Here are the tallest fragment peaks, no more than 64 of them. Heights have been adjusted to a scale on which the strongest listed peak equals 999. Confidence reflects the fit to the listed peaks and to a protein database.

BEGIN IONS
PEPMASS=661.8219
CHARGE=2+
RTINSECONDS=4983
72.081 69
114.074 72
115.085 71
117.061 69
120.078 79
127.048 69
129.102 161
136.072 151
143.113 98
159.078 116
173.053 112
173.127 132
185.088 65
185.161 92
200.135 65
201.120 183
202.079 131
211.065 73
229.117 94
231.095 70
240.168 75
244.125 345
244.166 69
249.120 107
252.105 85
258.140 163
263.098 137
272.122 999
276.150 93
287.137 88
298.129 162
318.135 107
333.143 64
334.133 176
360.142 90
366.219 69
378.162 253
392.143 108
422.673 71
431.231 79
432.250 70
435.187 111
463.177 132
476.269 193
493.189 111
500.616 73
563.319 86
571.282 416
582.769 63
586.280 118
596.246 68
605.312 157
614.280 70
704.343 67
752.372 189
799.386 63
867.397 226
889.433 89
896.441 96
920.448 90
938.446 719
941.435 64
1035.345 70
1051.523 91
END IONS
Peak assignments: b3 = 272.12, y8 = 938.45, b6 = 571.28, a3 = 244.13, int(FET) = 378.16, y7 = 867.40, y4 = 476.27, y6 = 752.37, int(TV) = 201.12, y2-H2O = 258.14, y1-H2O = 129.10, y5 = 605.31, int(DF) = 263.10, int(TV-CO) = 173.13, int(ADFE) = 463.18, b2 = 173.05, int(DFET) = 493.19, int(DFE) = 392.14, int(VE) = 229.12, y2 = 276.15, y9 = 1051.52, y8-H2O = 920.45, immonium F = 120.08, int(ET) = 231.10, immonium V = 72.08
First choice: DGVIADFETVEK
Assignment confidence: firm
Monoisotopic mass: 1321.6402 Da
Mass error: -8.2 ppm
Matched intensity: 61%
Backbone bonds with an ion: 8 of 11
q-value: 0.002
Order not shown by the fragments: D1-G2, T9-V10, E11-K12

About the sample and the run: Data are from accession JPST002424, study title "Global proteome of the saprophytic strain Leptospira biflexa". Leptospira biflexa cell proteins separated by SDS-PAGE; lanes cut into sections, in-gel digested, analysed by LC-MS/MS on a Q Exactive. Experimental condition: organism: Leptospira biflexa; strain: serovar Patoc strain Patoc 1 (Paris); fraction: gel section 5. Peptides were produced with trypsin as the protease. What were the spectra measured on? Q Exactive.